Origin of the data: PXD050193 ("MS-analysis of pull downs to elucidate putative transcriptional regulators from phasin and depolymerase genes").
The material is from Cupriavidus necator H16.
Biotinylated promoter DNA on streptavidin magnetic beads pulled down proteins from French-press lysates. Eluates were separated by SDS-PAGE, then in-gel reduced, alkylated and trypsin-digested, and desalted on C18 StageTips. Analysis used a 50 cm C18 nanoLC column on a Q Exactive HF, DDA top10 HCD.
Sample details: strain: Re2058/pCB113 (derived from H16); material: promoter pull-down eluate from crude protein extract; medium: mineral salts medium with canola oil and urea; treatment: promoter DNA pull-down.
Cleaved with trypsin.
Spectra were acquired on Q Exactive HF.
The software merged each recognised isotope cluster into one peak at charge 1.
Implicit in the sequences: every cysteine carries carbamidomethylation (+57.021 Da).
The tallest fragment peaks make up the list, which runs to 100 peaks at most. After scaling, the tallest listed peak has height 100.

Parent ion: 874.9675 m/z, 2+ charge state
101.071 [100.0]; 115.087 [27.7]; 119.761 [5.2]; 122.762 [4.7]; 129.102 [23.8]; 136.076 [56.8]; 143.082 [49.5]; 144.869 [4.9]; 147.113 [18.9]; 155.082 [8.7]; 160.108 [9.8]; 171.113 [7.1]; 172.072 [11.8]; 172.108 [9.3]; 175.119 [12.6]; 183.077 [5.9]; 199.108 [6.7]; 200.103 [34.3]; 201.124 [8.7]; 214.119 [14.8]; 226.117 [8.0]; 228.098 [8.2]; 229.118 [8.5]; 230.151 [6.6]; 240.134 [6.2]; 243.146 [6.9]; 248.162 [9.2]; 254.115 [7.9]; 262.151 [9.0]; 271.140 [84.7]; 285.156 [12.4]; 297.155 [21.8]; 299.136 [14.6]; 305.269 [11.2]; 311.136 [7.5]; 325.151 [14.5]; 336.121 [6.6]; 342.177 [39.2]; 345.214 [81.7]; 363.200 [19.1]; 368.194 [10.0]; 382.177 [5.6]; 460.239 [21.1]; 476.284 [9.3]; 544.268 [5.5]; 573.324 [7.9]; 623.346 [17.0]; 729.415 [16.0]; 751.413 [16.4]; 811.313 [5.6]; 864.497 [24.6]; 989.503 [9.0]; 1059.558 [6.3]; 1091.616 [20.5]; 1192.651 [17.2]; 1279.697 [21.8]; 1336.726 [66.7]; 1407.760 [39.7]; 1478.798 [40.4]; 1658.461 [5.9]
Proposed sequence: AAQAAGSTNILQFLTSR
Match confidence: 0.99
Other possibilities: none
Mods: none
Calculated mass: 1747.9217 Da
Precursor error: -0.7 ppm
Bond coverage: 14 of 16
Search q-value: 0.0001
Protein match: 3-hydroxyacyl-CoA dehydrogenase/enoyl-CoA hydratase family protein (H16_A0461, Q0KEG0)
Protein's organism: Cupriavidus necator
Residues the ladder does not order: N9-I10
Peaks accounted for: {"Imm-Q": 101.071, "a(2)": 115.087, "b(2)": 143.082, "int AQ-CO": 172.108, "y(1)": 175.119, "int AQ": 200.103, "a(3)": 243.146, "b(3)-NH3": 254.115, "y(2)": 262.151, "b(3)": 271.140, "b(4)-NH3": 325.151, "b(4)": 342.177, "y(3)": 363.200, "y(4)": 476.284, "y(5)": 623.346, "y(6)": 751.413, "y(7)": 864.497, "y(9)": 1091.616, "y(10)": 1192.651, "y(11)": 1279.697, "y(12)": 1336.726, "y(13)": 1407.760, "y(14)": 1478.798}